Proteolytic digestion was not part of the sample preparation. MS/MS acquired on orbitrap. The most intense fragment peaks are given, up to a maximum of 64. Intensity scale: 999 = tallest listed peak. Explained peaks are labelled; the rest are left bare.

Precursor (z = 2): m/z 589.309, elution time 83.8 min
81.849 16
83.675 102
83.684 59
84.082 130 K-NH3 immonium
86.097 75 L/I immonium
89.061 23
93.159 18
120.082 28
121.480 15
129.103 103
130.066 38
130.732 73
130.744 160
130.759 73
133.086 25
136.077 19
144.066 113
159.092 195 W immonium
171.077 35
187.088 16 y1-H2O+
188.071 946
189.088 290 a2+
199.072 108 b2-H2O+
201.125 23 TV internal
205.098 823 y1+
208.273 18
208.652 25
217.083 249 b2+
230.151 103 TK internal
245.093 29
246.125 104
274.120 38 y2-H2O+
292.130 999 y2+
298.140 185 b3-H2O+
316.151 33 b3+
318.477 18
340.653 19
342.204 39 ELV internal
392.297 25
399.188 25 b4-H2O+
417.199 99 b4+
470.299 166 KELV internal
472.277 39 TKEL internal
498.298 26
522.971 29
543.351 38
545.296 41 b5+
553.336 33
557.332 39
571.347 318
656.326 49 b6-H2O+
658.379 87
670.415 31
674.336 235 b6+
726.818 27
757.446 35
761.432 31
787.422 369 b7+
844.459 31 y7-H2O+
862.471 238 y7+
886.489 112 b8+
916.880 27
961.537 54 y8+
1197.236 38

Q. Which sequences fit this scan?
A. DTVTKELVSW, very high

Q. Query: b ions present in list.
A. b2, b3, b4, b5, b6, b7 and b8.

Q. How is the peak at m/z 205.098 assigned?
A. mz=205.098; ion=y1+; description=the last residue (W), charge 1+